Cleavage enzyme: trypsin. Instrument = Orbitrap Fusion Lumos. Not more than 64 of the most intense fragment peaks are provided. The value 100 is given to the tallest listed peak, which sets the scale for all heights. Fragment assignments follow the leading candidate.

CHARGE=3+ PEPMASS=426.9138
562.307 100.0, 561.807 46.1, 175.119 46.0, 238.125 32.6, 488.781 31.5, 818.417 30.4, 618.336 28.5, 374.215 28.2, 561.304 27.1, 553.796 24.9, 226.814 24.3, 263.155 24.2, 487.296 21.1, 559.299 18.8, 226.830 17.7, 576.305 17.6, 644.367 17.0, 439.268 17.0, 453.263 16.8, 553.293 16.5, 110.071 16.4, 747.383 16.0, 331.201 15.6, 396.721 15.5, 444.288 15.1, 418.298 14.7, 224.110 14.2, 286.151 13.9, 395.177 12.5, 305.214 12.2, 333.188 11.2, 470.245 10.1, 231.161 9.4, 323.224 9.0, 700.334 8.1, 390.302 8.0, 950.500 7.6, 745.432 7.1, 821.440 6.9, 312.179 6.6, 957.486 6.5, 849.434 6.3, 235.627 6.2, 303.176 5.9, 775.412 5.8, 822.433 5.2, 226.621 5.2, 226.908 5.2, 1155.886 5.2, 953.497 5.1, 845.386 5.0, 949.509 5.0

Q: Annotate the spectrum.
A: 175.119 = y1 | 231.161 = b1^2+ | 286.151 = y2-17 | 303.176 = y2 | 305.214 = intact tag | 331.201 = b3^2+ | 374.215 = y3 | 396.721 = b4^2+ | 453.263 = b5^2+ | 487.296 = y4 | 488.781 = b6^2+ | 618.336 = y5 | 644.367 = b3-17 | 747.383 = y6 | 775.412 = b4-17 | 818.417 = y7

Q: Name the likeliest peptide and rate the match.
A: (tmtpro)-RAEMLAQR (prob. 99%)

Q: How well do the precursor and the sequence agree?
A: -0.2 ppm, based on a calculated m/z of 426.9139.

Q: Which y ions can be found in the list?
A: y1, y2, y3, y4, y5, y6 and y7.